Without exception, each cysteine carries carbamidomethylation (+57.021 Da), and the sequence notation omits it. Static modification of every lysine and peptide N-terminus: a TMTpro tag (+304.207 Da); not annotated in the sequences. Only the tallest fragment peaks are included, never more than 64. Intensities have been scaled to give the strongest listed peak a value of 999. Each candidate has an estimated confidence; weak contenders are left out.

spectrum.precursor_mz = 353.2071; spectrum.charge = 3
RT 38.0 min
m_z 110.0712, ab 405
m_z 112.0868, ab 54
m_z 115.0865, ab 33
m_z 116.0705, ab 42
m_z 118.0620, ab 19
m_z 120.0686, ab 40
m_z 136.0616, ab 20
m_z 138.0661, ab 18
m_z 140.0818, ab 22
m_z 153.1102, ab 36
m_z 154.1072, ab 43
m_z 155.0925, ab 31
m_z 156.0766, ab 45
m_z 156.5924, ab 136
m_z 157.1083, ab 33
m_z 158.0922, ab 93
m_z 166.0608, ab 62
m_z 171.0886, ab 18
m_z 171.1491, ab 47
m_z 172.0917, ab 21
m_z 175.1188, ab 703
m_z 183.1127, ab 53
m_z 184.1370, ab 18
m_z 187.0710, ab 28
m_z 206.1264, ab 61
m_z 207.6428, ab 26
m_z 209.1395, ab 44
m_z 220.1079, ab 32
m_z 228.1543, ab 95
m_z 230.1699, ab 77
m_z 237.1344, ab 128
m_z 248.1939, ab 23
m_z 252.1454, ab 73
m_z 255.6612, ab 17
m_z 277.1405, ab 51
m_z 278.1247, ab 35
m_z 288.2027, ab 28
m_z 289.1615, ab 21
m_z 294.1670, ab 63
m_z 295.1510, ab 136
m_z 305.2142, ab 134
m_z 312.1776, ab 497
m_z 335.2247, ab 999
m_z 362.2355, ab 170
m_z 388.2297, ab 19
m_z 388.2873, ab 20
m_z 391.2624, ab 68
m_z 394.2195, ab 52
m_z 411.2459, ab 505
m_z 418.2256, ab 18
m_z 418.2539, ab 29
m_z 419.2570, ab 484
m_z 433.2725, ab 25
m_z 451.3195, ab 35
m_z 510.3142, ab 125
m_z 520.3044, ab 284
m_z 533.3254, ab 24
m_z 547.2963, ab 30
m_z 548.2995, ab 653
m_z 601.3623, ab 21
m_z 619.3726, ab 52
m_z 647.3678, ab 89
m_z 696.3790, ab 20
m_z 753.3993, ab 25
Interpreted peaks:
ion	m/z
y1	175.1188
b3	548.2995
y3	411.2459
y2	312.1776
b2	419.2570
imm. H	110.0712
a3	520.3044
b1	362.2355
y2-NH3	295.1510
y2²⁺	156.5924
tag ion	305.2142
VH internal	237.1344
y4	510.3142
y1-NH3	158.0922
b4	647.3678
a2	391.2624
y2-H2O	294.1670
y3²⁺	206.1264
imm. R-NH3	112.0868
a4	619.3726
y3-NH3	394.2195
VH-CO internal	209.1395
y1-H2O	157.1083
GE internal	187.0710
y6	696.3790
y4²⁺	255.6612
Plausible peptides:
#1 GGEVVHR | almost certain, 99%
Precursor error: -0.6 ppm
Cleavages seen: 6 of 6
Protein match: Protein phosphatase PTC7 homolog (PPTC7, Q8NI37)
Protein's organism: Homo sapiens

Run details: The sample under study is from Homo sapiens. The study asks how a gain-of-function mutation in the ubiquitin ligase adaptor KLHL24 causes heart failure. It compares patient-derived induced pluripotent stem cell cardiomyocytes carrying the mutation with gene-repaired isogenic controls by TMT proteomics, and patient left ventricle tissue with control tissue by label-free proteomics. The protease used was trypsin. Precursors were fragmented using HCD; instrument: Orbitrap Exploris 480.